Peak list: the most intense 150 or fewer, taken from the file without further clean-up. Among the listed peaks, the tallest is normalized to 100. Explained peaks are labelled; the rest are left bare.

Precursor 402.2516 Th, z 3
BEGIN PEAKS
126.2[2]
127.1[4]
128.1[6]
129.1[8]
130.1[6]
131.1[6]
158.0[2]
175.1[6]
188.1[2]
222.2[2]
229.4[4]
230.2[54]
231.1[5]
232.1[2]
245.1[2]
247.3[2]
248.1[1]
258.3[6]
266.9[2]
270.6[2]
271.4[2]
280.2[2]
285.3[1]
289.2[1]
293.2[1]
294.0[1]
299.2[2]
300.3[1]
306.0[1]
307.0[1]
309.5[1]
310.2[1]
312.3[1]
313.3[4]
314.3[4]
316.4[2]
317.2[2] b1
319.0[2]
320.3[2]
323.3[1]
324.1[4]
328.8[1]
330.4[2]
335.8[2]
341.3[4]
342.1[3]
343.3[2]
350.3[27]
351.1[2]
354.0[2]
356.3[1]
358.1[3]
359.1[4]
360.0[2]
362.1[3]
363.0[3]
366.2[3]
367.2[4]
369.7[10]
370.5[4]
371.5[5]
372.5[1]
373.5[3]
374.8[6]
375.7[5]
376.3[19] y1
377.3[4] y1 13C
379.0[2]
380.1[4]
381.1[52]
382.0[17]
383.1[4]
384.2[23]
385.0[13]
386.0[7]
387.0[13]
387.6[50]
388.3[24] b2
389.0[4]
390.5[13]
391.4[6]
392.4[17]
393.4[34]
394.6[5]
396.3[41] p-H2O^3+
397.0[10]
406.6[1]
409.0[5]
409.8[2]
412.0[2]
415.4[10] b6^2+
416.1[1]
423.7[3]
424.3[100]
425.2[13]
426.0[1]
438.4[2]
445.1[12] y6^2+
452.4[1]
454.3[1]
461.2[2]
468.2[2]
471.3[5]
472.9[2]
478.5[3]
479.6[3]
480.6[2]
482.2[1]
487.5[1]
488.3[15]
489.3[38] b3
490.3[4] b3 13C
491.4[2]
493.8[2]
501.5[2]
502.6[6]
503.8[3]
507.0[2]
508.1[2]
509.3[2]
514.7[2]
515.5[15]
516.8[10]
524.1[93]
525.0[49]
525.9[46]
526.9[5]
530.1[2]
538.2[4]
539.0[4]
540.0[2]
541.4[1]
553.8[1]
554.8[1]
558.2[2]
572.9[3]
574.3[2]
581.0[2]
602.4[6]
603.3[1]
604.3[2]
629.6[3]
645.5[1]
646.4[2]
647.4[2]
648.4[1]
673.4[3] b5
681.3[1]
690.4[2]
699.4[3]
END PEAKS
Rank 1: (+229.16)-SATPSRK(+229.16)
Estimated probability: 90%
Modifications: a TMT 6/10/11-plex tag on the N-terminus and a TMT 6/10/11-plex tag on K7
Elemental formula: C46[13C]8H95N13[15N]2O15
Monoisotopic mass: 1203.7341 Da
Mass error: -0.9 ppm
Share of listed intensity explained: 14%
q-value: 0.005
From protein: Ran GTPase-activating protein 1 (RANGAP1, P46060)
Protein positions: 407-413
Order taken from the database: P4-S5

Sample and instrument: Species: Homo sapiens. Digestion of the proteins employed trypsin. Instrument = Orbitrap Fusion; fragmentation = CID. Low-resolution MS/MS; allow 0.5 m/z on fragment masses.